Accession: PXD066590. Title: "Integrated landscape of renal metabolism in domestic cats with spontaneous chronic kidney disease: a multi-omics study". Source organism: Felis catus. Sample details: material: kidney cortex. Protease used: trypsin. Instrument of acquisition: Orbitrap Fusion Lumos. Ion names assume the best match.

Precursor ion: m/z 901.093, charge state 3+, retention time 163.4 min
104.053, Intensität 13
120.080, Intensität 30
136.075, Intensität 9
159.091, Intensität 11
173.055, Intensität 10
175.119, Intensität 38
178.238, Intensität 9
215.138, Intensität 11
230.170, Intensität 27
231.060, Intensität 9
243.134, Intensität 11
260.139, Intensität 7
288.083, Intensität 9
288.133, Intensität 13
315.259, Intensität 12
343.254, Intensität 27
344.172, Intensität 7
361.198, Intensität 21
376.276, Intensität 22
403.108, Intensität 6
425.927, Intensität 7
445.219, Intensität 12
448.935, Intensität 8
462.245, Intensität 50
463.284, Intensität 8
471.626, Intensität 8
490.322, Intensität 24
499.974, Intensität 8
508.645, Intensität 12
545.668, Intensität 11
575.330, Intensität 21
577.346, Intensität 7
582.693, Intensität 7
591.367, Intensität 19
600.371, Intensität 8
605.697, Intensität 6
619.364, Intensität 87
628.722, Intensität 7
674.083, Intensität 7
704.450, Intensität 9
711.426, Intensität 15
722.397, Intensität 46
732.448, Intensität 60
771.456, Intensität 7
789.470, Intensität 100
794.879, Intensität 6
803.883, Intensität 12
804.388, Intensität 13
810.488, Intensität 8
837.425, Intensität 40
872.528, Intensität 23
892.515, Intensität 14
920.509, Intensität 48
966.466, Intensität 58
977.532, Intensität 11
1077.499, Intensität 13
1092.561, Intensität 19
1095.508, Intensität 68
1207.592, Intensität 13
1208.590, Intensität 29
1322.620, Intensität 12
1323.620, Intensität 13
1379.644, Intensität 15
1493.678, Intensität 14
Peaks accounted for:
* 175.119 = y1
* 361.198 = y2
* 462.245 = y3
* 575.330 = y4
* 722.397 = y5
* 837.425 = y6
* 966.466 = y7
* 1095.508 = y8
* 1208.590 = y9
* 343.254 = b1
* 490.322 = b2
* 619.364 = b3
* 732.448 = b4
* 789.470 = b5
* 920.509 = b6
* 977.532 = b7
* 1092.561 = b8
* 1207.592 = b9
* 1322.620 = b10
* 1379.644 = b11
* 1493.678 = b12
* 344.172 = y2-NH3
* 445.219 = y3-NH3
* 1077.499 = y8-H2O
* 771.456 = b5-H2O
* 315.259 = a1
* 591.367 = a3
* 704.450 = a4
* 892.515 = a6
* 173.055 = internal GD
* 215.138 = internal IT
* 231.060 = internal DD
* 243.134 = internal EL
* 260.139 = internal TW-CO
* 288.083 = internal GDD
* 288.133 = internal TW
* 403.108 = internal GDDD
* 104.053 = imm(M)
* 120.080 = imm(F)
* 159.091 = imm(W)
* 230.170 = cleaved tag
* 1323.620 = b10+i
Candidate: [TMT6plex]-IFELGMGDDDGNLEEDFITWR
Reliability: 0.99
Modified residues: a TMT 6/10/11-plex tag on the N-terminus | Formula: C117[13C]4H178N27[15N]O40S | Monoisotopic mass: 2700.2580 Da | Share of listed intensity explained: 83% | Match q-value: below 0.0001 | Protein: NADPH--cytochrome P450 reductase (POR, A0ABI7WFJ3) | Residues: 322-342 | Observed mass: 2700.257 Da